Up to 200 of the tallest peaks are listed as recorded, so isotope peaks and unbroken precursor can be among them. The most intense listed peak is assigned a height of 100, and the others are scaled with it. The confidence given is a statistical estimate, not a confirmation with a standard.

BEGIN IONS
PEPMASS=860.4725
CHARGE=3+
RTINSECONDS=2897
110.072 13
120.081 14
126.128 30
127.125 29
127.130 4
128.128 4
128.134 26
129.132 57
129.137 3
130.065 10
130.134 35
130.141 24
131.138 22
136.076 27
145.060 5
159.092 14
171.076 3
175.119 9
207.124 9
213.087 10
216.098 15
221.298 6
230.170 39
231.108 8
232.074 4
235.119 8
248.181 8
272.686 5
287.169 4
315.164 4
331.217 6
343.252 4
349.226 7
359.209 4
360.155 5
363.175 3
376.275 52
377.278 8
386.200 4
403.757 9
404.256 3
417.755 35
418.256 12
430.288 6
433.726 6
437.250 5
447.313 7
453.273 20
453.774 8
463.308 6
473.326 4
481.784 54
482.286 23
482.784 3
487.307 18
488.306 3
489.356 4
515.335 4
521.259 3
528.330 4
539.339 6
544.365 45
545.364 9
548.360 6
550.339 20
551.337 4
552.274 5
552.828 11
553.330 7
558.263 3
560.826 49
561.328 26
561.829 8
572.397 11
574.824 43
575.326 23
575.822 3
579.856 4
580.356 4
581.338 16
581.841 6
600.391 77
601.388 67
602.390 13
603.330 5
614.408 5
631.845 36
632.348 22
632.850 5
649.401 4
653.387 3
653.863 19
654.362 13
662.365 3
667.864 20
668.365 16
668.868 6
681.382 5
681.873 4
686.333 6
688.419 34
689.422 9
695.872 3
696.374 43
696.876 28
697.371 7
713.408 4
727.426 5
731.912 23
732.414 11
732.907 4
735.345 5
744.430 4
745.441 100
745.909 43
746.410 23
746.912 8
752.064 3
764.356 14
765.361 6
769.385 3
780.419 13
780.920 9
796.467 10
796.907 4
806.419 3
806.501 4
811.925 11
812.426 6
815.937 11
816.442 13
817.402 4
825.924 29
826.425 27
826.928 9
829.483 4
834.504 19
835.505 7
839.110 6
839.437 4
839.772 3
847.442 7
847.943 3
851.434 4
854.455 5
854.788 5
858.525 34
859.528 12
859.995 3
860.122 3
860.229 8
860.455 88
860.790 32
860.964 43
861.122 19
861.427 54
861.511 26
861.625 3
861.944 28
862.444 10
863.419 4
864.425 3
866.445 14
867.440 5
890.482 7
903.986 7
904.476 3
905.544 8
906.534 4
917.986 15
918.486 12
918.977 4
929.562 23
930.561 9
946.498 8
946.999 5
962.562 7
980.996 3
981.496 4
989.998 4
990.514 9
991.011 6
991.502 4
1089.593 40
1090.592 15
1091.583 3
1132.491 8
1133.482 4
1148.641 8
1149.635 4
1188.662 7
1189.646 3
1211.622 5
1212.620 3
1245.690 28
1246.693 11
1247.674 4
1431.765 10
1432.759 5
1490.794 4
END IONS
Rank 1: (tmt)-TVGIPHAGWWGVC(cam)ALGSGPAK(tmt)
Reliability: 0.99
Formula: C113[13C]8H185N29[15N]2O29S | Theoretical neutral mass: 2578.3884 Da | Cleavages seen: 18 of 20 | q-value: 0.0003 | From protein: DUF4198 domain-containing protein (DQK91_18590, A0A6P1ZCS2) | Species: Oceanidesulfovibrio marinus | Precursor neutral mass: 2578.396 Da
Marked peaks: 110.07 imm(H), 126.13 reporter ion, 127.13 reporter ion, 127.13 reporter ion, 128.13 reporter ion, 128.13 reporter ion, 129.13 reporter ion, 129.14 reporter ion, 130.13 reporter ion, 130.14 reporter ion, 131.14 reporter ion, 145.06 internal GS, 159.09 imm(W), 207.12 internal PH-CO, 230.17 whole tag, 232.07 internal C(cam)A, 235.12 internal PH, 272.69 y_3++, 315.16 internal LGSG, 331.22 b_1, 363.18 internal PHAG, 376.28 y_1, 377.28 y_1 isotope, 417.76 b_6++, 418.26 b_6++ isotope, 430.29 b_2, 447.31 y_2, 453.27 b_7++, 453.77 b_7++ isotope, 481.78 b_8++, 482.29 b_8++ isotope, 482.78 b_8++ 2nd isotope, 487.31 b_3, 488.31 b_3 isotope, 544.37 y_3, 545.36 y_3 isotope, 572.40 a_4, 574.82 b_9++, 575.33 b_9++ isotope, 575.82 b_9++ 2nd isotope, 600.39 b_4, 667.86 b_10++, 668.37 b_10++ isotope, 668.87 b_10++ 2nd isotope, 688.42 y_5, 689.42 y_5 isotope, 696.37 b_11++, 696.88 b_11++ isotope, 697.37 b_11++ 2nd isotope, 727.43 y_6-H2O, 745.44 y_6, 745.91 b_12++, 746.41 b_12++ isotope, 746.91 b_12++ 2nd isotope, 825.92 b_13++, 826.43 b_13++ isotope, 826.93 b_13++ 2nd isotope, 834.50 b_6, 835.51 b_6 isotope, 858.53 y_7, 859.53 y_7 isotope, 905.54 b_7, 917.99 b_15++, 918.49 b_15++ isotope, 929.56 y_8, 930.56 y_8 isotope, 946.50 b_16++, 947.00 b_16++ isotope, 962.56 b_8, 990.51 y_17++, 991.01 y_17++ isotope, 1089.59 y_9, 1090.59 y_9 isotope, 1148.64 b_9, 1149.64 b_9 isotope, 1188.66 y_10, 1245.69 y_11, 1246.69 y_11 isotope, 1431.77 y_12, 1432.76 y_12 isotope

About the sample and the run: Biological source: Oceanidesulfovibrio marinus. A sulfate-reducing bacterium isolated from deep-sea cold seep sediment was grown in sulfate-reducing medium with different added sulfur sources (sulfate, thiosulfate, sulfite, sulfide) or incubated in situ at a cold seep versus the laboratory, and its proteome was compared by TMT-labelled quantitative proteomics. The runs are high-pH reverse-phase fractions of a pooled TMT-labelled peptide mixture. The protein sample was treated with trypsin for digestion. Spectra were acquired by HCD fragmentation; the instrument was Q Exactive Plus.